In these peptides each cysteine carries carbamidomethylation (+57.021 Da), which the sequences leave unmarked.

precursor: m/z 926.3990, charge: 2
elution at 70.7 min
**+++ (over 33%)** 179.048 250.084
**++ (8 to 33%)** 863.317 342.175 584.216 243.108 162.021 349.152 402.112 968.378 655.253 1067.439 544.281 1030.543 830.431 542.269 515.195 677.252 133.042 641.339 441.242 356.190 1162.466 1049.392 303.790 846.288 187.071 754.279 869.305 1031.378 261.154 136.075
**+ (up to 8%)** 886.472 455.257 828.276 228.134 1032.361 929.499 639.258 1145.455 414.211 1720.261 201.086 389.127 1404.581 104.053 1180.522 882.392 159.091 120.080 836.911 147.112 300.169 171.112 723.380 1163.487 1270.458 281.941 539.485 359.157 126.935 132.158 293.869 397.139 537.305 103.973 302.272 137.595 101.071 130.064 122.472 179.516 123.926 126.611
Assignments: 147.112 -> y1, 639.258 -> y6, 754.279 -> y7, 869.305 -> y8, 968.378 -> y9, 1067.439 -> y10, 1180.522 -> y11, 187.071 -> b2, 1163.487 -> y11-NH3, 104.053 -> imm. M, 133.042 -> imm. C(cam)
Rank 1: ADEDVAALVVDN[Deamidated]GSGMCK
How sure: 0.90
Not ruled out: nothing close
Calculated monoisotopic mass: 1850.8026 Da | Share of listed intensity explained: 12% | Order not fixed by the main ion series: A1-D2, E3-A7, G13-C17

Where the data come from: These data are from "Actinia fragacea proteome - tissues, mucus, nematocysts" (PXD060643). Organism(s): Actinia fragacea. The protein sample was treated with trypsin for digestion. Acquisition details: instrument Q Exactive HF, fragmentation HCD.